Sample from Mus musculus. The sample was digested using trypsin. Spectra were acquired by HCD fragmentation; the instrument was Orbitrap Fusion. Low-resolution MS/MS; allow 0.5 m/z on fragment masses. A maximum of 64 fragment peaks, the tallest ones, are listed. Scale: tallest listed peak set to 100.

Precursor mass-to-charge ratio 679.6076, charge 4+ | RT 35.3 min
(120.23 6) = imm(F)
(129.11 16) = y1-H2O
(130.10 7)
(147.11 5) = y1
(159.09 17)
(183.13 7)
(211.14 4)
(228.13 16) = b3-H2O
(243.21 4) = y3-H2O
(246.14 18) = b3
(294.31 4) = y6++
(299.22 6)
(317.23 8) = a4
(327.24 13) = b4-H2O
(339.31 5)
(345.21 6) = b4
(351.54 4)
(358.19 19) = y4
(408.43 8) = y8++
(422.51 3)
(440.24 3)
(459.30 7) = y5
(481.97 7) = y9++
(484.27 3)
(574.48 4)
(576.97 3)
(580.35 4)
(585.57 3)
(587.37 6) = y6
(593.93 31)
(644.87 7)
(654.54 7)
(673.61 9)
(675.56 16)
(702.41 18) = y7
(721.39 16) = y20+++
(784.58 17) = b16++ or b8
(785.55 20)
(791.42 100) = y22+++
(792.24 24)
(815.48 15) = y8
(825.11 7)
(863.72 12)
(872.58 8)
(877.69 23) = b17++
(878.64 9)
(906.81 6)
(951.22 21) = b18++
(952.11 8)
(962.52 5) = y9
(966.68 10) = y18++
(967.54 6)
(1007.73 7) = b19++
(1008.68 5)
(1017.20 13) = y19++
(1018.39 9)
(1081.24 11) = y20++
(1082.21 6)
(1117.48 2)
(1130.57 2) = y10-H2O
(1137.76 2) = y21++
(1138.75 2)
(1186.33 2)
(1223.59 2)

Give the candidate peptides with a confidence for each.
- TGSVPLKTPARESEGGWFIDKTPGGK [0.99]

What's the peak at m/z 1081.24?
The peak at m/z 1081.24 is assigned to y20++, which represents the last 20 residues (KTPARESEGGWFIDKTPGGK), charge 2+.

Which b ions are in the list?
b3, b4, b17, b18 and b19.

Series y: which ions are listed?
y1, y4, y5, y6, y7, y8, y9, y18, y19, y20, y21 and y22.

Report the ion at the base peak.
The signal at m/z 791.42 corresponds to y22+++, namely the last 22 residues (PLKTPARESEGGWFIDKTPGGK), charge 3+.